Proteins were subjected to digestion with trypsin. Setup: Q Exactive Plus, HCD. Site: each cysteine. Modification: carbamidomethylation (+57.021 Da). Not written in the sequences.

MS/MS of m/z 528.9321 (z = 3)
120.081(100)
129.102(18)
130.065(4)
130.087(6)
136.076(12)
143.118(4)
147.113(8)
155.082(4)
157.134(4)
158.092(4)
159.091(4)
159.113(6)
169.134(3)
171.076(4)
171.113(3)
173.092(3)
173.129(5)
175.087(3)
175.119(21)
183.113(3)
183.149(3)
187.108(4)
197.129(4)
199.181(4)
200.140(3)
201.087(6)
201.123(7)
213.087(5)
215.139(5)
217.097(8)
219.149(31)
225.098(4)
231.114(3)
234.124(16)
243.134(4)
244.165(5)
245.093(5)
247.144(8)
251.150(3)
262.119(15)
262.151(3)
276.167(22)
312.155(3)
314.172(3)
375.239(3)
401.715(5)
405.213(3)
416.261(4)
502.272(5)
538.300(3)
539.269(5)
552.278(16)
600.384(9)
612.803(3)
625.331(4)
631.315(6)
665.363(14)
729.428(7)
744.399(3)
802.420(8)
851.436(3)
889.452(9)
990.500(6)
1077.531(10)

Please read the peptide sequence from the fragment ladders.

Given a precursor m/z of 528.9321 and a charge of 3+, the neutral mass equals 1583.774 Da.

With water plus a proton (19.018) as the starting point, the y ladder from the C-terminus reads:
y1 175.119: +156.101 = R
y2 276.167: +101.048 = T
y3 405.213: +129.046 = E
y4 552.278: +147.065 = F
y5 665.363: +113.085 = L/I
y6 802.420: +137.057 = H
y7 889.452: +87.032 = S
y8 990.500: +101.048 = T
y9 1077.531: +87.031 = S
From the last y ion to the whole peptide (MH+): 507.25 = a gap that this step does not resolve

Result: {507.25}STSHLFETR, incomplete where a mass is shown. L is written for L/I.

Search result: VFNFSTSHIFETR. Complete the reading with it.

507.25: VFNF, 507.248 by calculation
The whole peptide comes to 1583.773 Da, against 1583.774 measured.

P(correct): 99%
Annotated peaks:
| m/z | ion |
|---|---|
| 120.08 | imm(F) |
| 219.15 | a(2) |
| 276.17 | y(2) |
| 175.12 | y(1) |
| 234.12 | FN-CO internal |
| 552.28 | y(4) |
| 262.12 | FN internal |
| 665.36 | y(5) |
| 1077.53 | y(9) |
| 889.45 | y(7) |
| 247.14 | b(2) |
| 802.42 | y(6) |
| 990.50 | y(8) |
| 401.72 | y(6)++ |
| 539.27 | y(9)++ |
| 225.10 | SH internal |
| 158.09 | y(1)-NH3 |
| 405.21 | y(3) |
| 251.15 | HI internal |
| 612.80 | y(10)++ |